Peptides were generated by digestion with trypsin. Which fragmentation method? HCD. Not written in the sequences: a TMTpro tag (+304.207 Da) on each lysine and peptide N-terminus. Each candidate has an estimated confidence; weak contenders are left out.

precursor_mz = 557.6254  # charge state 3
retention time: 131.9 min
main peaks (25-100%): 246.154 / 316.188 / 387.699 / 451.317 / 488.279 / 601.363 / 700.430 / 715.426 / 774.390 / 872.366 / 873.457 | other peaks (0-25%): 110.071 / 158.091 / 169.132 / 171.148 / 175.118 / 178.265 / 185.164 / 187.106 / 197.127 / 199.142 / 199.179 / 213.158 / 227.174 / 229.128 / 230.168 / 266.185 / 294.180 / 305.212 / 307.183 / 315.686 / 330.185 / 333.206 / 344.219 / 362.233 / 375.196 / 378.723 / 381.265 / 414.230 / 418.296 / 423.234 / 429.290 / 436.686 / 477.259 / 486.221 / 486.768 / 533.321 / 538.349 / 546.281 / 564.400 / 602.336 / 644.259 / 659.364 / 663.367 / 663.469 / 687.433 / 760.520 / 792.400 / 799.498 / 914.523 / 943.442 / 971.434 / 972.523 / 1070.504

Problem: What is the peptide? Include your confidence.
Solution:
1) GDS[Phospho]LDVVLLEAR (99%)

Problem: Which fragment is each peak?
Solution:
* 175.118 = y1 +R
* 246.154 = y2 +A
* 375.196 = y3 +E
* 488.279 = y4 +L
* 601.363 = y5 +L
* 700.430 = y6 +V
* 799.498 = y7 +V
* 914.523 = y8 +D
* 362.233 = b1 +G
* 477.259 = b2 +D
* 644.259 = b3 +S[Phospho]
* 872.366 = b5 +LD
* 971.434 = b6 +V
* 1070.504 = b7 +V
* 158.091 = y1-NH3
* 229.128 = y2-NH3
* 546.281 = b3-H3PO4
* 659.364 = b4-H3PO4
* 774.390 = b5-H3PO4
* 873.457 = b6-H3PO4
* 972.523 = b7-H3PO4
* 943.442 = a6
* 171.148 = int VV-CO
* 185.164 = int VL-CO
* 199.142 = int VV
* 199.179 = int LL-CO
* 213.158 = int VL
* 227.174 = int LL
* 305.212 = whole tag

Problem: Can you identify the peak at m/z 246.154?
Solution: The peak at m/z 246.154 is y2: the last 2 residues (AR), charge 1+.

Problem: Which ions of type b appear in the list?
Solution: b1, b2, b3, b5, b6 and b7.

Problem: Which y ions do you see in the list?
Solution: y1, y2, y3, y4, y5, y6, y7 and y8.